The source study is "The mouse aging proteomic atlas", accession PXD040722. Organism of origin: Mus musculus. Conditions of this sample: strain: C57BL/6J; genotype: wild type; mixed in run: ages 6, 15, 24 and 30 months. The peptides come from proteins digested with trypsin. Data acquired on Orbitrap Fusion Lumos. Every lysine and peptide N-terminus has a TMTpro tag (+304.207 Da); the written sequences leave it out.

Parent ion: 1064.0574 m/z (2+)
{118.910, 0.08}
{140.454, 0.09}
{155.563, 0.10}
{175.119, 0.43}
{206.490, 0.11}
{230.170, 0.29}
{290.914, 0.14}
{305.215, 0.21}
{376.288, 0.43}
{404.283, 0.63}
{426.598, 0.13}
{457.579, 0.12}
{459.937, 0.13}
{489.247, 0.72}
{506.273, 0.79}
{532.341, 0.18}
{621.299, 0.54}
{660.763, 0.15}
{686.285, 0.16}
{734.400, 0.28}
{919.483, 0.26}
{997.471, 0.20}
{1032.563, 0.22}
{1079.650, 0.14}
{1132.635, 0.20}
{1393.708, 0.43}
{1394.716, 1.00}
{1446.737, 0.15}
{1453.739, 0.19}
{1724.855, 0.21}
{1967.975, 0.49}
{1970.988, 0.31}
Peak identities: 175.119 = y1; 305.215 = intact tag; 376.288 = a1; 404.283 = b1; 489.247 = y3-NH3; 506.273 = y3; 532.341 = b2; 621.299 = y4; 734.400 = b4; 919.483 = b6; 1032.563 = b7; 1393.708 = y11
Rank 1: VQSDGQIVFIDDW(+31.99)IR (prob. 90%)
PTMs: dioxidation on W13
Elemental formula: C89[13C]7H148N22[15N]2O30
Precursor error: +1.6 ppm
Matched intensity: 54%
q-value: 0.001
Species: Mus musculus
Neutral mass: 2126.100 Da
Order not fixed by the main ion series: S3-D4, G5-Q6, V8-D11, W13-I14